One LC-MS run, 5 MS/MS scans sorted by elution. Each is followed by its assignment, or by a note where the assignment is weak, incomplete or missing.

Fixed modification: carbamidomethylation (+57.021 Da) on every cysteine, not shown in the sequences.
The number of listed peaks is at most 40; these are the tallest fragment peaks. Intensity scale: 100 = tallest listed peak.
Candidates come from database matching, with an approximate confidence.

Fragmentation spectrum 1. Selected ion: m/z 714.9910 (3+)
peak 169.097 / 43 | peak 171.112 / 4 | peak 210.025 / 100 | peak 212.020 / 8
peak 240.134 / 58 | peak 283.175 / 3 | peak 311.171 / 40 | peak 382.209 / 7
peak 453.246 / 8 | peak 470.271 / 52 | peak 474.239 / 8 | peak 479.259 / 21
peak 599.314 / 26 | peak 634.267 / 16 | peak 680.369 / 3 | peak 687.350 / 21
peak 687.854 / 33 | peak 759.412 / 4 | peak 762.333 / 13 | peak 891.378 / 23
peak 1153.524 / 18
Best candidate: YRIFNADGSEVEQCGNGAR
Estimated confidence: 0.90
Mods: only the fixed ones; Calculated mass: 2141.9549 Da; Stretches of unproven order: Y1-E10, G15-R19
Fragment assignments: 474.239 -> y5; 634.267 -> y6 +C; 762.333 -> y7 +Q; 891.378 -> y8 +E; 1153.524 -> b10

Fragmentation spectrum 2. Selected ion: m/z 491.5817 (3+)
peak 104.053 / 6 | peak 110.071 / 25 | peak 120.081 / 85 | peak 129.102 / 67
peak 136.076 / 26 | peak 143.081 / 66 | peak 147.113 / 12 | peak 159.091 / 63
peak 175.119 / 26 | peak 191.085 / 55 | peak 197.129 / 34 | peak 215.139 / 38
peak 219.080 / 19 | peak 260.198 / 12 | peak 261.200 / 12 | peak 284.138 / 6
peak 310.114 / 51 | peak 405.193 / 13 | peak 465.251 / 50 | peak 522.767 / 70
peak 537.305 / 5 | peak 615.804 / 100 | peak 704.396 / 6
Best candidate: no peptide assigned

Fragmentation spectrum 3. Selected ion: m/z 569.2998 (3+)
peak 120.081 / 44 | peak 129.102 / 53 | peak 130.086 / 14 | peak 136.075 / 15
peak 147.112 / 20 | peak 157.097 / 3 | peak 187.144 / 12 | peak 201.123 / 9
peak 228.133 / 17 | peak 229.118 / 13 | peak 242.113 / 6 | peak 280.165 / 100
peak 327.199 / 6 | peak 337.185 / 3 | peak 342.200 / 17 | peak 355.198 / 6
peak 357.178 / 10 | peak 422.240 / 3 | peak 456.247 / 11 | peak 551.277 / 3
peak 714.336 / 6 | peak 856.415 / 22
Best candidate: QVVQIDQWYPSSKK
Estimated confidence: 0.80
Other candidates: another sequence or form (0.20)
Fragment assignments: 147.112 -> y1 +K; 355.198 -> y6++; 228.133 -> b2 +QV; 327.199 -> b3 +V; 129.102 -> y1-H2O; 130.086 -> y1-NH3; 136.075 -> immonium Y

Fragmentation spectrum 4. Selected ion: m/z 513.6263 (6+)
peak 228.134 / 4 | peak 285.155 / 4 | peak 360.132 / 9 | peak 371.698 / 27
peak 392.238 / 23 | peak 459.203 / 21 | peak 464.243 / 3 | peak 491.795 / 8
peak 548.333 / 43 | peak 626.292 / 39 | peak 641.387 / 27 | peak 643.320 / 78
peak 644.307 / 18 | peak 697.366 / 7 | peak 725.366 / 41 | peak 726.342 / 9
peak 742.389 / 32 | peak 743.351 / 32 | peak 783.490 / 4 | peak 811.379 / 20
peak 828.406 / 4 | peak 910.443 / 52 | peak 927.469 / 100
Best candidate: no reliable match

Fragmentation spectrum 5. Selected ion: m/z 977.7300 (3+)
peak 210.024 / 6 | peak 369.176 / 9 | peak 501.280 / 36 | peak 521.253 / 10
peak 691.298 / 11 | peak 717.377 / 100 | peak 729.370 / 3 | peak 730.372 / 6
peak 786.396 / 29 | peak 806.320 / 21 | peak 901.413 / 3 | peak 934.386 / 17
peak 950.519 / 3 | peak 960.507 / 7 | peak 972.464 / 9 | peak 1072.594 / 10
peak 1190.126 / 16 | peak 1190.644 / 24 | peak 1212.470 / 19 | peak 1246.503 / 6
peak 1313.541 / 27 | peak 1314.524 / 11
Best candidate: ESAGEETDELGQWWTDYQDANDSER
Estimated confidence: 0.90
Mods: none; Calculated mass: 2930.1751 Da; Stretches of unproven order: E1-Q12, D16-Y17, A20-R25
Fragment assignments: 691.298 -> y6; 806.320 -> y7 +D; 934.386 -> y8 +Q; 1212.470 -> y10 +DY; 1313.541 -> y11 +T; 1246.503 -> b12

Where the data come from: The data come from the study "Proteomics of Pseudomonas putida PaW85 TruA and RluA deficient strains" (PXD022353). Derived from Pseudomonas putida KT2440. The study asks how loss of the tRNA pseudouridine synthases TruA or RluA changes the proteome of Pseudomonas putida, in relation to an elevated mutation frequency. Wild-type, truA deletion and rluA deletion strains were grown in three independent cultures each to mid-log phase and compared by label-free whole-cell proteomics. Sample conditions: strain: PaW85 (KT2440 isogenic); material: whole cells; genotype: truA deletion; medium: M9 glucose + casamino acids; time: mid-log phase. Digestion was done with trypsin. The data come from LTQ Orbitrap XL.